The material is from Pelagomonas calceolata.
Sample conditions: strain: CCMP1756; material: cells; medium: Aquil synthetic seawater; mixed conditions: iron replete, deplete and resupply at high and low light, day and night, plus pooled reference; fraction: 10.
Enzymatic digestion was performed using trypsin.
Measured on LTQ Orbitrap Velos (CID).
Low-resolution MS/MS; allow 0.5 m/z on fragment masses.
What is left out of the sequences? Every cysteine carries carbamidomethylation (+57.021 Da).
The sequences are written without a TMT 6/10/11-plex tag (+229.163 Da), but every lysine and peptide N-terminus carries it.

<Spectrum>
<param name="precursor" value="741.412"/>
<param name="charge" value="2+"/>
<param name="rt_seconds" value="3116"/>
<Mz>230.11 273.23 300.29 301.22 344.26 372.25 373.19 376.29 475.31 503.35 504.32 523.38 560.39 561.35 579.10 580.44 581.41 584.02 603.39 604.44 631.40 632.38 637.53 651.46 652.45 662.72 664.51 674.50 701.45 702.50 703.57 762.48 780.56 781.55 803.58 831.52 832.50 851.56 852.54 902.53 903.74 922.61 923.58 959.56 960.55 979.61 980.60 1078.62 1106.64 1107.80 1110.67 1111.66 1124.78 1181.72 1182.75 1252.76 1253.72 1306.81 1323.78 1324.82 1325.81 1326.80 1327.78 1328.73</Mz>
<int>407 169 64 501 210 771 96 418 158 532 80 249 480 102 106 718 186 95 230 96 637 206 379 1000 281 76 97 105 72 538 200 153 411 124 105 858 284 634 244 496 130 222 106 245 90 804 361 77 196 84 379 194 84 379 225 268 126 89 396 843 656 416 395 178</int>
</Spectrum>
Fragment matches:
y1+ 376.29
y2+ 523.38
y3+ 580.44
y4+ 651.46
y5+ 780.56
y6+ 851.56
y7+ 922.61
y8+ 979.61
y9+ 1110.67
y10+ 1181.72
b1+ 301.22
b2+ 372.25
b3+ 503.35
b4+ 560.39
b5+ 631.40
b6+ 702.50
b7+ 831.52
b8+ 902.53
b9+ 959.56
b10+ 1106.64
y5-H2O+ 762.48
a1+ 273.23
a2+ 344.26
a3+ 475.31
a5+ 603.39
a6+ 674.50
a10+ 1078.62
b2+ isotope 373.19
b3+ isotope 504.32
b4+ isotope 561.35
y3+ isotope 581.41
b5+ isotope 632.38
y4+ isotope 652.45
b6+ isotope 703.57
y5+ isotope 781.55
b7+ isotope 832.50
y6+ isotope 852.54
y7+ isotope 923.58
b9+ isotope 960.55
y8+ isotope 980.60
b10+ isotope 1107.80
y9+ isotope 1111.66
y10+ isotope 1182.75
Putative peptide: AAMGAAEAGFK
Certainty: 99%
Not ruled out: none close
Chemical formula: C60[13C]8H110N14[15N]2O18S
Monoisotopic mass: 1480.8114 Da
Explained intensity: 74%
Bonds covered: 10 of 10
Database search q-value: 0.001
Order not fixed by the main ion series: none